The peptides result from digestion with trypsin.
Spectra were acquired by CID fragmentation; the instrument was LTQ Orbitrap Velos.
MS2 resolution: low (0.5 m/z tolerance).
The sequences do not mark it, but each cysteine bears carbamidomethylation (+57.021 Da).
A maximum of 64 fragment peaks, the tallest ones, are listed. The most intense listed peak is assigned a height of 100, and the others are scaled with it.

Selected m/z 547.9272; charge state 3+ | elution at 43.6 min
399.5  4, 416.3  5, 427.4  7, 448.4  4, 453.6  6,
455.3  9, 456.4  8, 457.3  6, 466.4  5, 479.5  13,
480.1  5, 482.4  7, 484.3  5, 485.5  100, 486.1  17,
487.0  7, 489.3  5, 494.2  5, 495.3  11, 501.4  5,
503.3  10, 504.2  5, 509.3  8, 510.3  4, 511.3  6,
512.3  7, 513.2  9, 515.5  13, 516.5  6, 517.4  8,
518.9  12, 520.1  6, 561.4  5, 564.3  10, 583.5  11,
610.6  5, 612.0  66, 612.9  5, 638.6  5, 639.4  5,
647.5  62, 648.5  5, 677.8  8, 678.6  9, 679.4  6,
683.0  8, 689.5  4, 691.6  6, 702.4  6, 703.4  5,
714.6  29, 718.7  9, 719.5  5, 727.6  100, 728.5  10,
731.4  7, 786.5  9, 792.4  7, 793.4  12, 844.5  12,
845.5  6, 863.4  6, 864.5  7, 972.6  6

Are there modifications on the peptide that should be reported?
The answer is no.

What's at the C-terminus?
Arginine, symbol R.

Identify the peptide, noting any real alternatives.
- STCAGDSGGPLVLHDR | 99%

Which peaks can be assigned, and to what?
427.4 (y3), 485.5 (y14+++), 518.9 (y15+++), 583.5 (y11++), 612.0 (y12++), 639.4 (y5), 647.5 (y13++), 727.6 (y14++), 793.4 (b9)

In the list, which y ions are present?
y3, y5, y11, y12, y13, y14 and y15.

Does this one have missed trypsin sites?
Missed sites: 0.

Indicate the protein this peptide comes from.
trypsin (Jon25Bii, Q86P28), residues 227 to 242.